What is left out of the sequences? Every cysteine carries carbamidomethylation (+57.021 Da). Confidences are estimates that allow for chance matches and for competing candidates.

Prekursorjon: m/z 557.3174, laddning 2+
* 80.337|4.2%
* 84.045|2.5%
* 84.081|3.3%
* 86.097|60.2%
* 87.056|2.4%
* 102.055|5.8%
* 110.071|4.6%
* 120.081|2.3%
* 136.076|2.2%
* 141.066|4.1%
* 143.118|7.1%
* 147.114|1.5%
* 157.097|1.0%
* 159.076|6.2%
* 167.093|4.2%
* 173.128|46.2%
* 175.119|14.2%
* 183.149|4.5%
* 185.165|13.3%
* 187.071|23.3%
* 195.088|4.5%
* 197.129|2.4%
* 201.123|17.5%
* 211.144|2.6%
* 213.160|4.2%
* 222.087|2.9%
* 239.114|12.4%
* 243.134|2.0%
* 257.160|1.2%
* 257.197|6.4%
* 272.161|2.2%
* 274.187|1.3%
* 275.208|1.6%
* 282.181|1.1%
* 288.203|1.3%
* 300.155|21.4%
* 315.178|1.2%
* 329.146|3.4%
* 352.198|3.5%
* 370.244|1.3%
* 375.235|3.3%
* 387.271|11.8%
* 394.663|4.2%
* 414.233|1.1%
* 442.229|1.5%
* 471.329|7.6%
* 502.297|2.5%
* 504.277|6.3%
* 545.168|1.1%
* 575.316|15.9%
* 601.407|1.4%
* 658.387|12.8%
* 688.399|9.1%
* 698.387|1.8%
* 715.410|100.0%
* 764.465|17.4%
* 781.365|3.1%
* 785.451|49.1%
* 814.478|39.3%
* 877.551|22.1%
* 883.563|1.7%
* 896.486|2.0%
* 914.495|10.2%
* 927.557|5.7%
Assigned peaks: y7 (715.410); Imm-L/I (86.097); y8 (814.478); b2 (187.071); b3 (300.155); y1 (175.119); int(LV-CO) (185.165); y6 (658.387); y3 (387.271); a2 (159.076); Imm-E (102.055); y9 (927.557); int(LV) (213.160); int(GGVD) (329.146); y4 (502.297); Imm-E-H2O (84.045); a3 (272.161); int(EL) (243.134); y7-NH3 (698.387); y2 (274.187); y3-NH3 (370.244); y2-NH3 (257.160); int(VG) (157.097)
Likeliest peptide: GELVGGVDIVR
Confidence in the match: 99%
Not ruled out: n/a
Modified residues: none | Calculated mass: 1112.6190 Da | Protein: Putative glutaredoxin, grx (G4V9X6) | Position in protein: 191-201 | Taxon: Schistosoma mansoni | Precursor neutral mass: 1112.620 Da | Order not shown by the fragments: G1-E2, G6-V7

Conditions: Material from Schistosoma mansoni was analysed. Sample conditions: material: esophageal fragment; time: adult, 45 days after mouse infection. Protease for the digest: trypsin.